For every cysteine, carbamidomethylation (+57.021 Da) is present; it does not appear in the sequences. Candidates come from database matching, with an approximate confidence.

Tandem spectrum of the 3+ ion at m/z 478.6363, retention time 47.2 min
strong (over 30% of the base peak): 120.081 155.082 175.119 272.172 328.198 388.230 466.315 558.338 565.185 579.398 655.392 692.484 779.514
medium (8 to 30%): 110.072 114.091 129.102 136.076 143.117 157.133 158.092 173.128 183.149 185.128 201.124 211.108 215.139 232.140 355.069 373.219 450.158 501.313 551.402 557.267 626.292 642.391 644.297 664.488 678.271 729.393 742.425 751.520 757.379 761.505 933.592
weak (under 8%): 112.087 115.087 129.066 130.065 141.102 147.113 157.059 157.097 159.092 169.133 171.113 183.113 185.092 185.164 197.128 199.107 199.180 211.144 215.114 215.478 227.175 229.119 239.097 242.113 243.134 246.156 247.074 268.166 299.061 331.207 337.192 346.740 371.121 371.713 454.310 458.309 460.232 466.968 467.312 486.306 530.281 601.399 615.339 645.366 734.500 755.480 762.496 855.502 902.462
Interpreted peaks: 175.119 is y1; 232.140 is y2; 331.207 is y3; 388.230 is y4; 501.313 is y5; 558.338 is y6; 655.392 is y7; 328.198 is y7++; 742.425 is y8; 371.713 is y8++; 855.502 is y9; 466.315 is b4; 579.398 is b5; 692.484 is b6; 346.740 is b6++; 779.514 is b7; 933.592 is b9; 158.092 is y1-NH3; 215.114 is y2-NH3; 761.505 is b7-H2O; 762.496 is b7-NH3; 551.402 is a5; 664.488 is a6; 751.520 is a7; 129.102 is int GV-CO; 143.117 is int GL-CO; 155.082 is int PG; 157.097 is int GV; 171.113 is int GL; 173.128 is int LS-CO; 183.113 is int LS-H2O; 183.149 is int PL-CO; 185.092 is int SP; 199.180 is int LL-CO; 201.124 is int LS; 211.144 is int PL; 227.175 is int LL; 242.113 is int SPG; 268.166 is int PGL; 112.087 is imm(R-NH3)
Proposed peptides:
  RPLVLLSPGLGVGR - 99%
Mods: none; Chemical formula: C65H116N20O16; Calculated monoisotopic mass: 1432.8878 Da; Bonds covered: 10 of 13; Source protein: Lipase (FRAAL3699, Q0RJH0); Organism: Frankia alni; Order taken from the database: R1-V4

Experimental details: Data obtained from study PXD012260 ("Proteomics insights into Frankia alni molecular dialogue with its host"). The sample was obtained from Frankia alni ACN14a. Digestion: trypsin. The mass spectrometer used for acquisition was Q Exactive.